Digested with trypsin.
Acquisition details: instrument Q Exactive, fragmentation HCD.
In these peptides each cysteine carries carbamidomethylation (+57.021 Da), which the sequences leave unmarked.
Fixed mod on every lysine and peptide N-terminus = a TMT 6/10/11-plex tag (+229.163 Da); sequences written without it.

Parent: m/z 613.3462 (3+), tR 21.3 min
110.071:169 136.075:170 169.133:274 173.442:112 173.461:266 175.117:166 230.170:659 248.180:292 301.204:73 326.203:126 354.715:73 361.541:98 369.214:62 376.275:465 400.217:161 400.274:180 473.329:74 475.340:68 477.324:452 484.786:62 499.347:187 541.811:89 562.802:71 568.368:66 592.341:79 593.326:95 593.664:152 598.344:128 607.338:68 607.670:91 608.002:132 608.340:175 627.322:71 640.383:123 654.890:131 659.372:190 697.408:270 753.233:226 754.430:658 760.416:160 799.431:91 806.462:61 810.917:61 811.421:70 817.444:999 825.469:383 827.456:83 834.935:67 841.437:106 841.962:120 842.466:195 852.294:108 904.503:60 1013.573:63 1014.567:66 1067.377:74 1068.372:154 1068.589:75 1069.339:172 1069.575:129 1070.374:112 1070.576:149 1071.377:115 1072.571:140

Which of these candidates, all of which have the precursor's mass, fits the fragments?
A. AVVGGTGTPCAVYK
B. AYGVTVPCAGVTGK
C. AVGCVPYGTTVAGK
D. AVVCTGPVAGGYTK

Answer: D
Matched b and y ions stand at 5 for A, 3 for B, 3 for C and 13 for D.

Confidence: 0.99
Peak annotations: [(376.275, "y1"), (477.324, "y2"), (640.383, "y3"), (697.408, "y4"), (754.430, "y5"), (825.469, "y6"), (301.204, "b1"), (400.274, "b2"), (499.347, "b3"), (659.372, "b4"), (760.416, "b5"), (817.444, "b6"), (1013.573, "b8"), (799.431, "b6-H2O"), (607.338, "precursor-H2O+++"), (607.670, "precursor-NH3+++"), (136.075, "immonium Y"), (230.170, "cleaved tag"), (608.002, "precursor-NH3+++ isotope"), (608.340, "precursor-NH3+++ 2nd isotope"), (1014.567, "b8 isotope")]